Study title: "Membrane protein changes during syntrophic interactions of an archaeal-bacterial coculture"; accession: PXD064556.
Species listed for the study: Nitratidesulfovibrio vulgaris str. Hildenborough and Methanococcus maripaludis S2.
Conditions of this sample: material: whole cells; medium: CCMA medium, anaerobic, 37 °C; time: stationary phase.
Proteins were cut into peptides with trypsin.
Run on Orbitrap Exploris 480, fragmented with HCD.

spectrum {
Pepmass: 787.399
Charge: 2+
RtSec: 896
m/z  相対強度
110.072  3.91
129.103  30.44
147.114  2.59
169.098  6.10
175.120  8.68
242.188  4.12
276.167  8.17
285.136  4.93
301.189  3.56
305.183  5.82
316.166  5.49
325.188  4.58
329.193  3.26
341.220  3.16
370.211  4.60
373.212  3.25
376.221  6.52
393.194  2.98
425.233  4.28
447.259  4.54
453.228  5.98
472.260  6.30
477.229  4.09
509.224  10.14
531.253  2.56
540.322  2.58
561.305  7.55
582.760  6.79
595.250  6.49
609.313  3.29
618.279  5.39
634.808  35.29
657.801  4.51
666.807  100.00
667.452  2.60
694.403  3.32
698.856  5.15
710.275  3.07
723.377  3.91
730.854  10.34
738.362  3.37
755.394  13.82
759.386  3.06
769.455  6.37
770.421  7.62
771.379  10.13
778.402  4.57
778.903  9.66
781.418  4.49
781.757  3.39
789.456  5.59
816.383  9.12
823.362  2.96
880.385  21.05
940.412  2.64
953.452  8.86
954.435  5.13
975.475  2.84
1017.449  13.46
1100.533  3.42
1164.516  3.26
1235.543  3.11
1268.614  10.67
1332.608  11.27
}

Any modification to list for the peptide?
Modified: yes (oxidation on M12).

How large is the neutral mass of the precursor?
M = (m/z − 1.00728) × 2 = 1572.783 Da.

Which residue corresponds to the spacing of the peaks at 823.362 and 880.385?
Measured gap 57.023 versus residue mass 57.021: a match to glycine (G).

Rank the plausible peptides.
IKPAFHGLDSDM[+15.9949]AR (very strong)

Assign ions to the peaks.
H immonium: 110.072
int PA: 169.098
y1: 175.120
b2: 242.188
int FH: 285.136
int PAF: 316.166
y3-64: 329.193
b7^2: 376.221
y3: 393.194
int PAFH: 453.228
y9-64^2: 477.229
y9^2: 509.224
y5-64: 531.253
b5-17: 540.322
y10^2: 582.760
y5: 595.250
y11^2: 618.279
y12-64^2: 634.808
y12-18^2: 657.801
y12^2: 666.807
b6: 694.403
y13-64^2: 698.856
y6: 710.275
y13^2: 730.854
prec-64^2: 755.394
prec-18^2: 778.402
y8-64: 816.383
y7: 823.362
y8: 880.385
y9-64: 953.452
y9: 1017.449
y10: 1164.516
y11: 1235.543
y12-64: 1268.614
y12: 1332.608

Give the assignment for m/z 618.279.
The peak at m/z 618.279 is y11^2: the last 11 residues (AFHGLDSDMAR), charge 2+.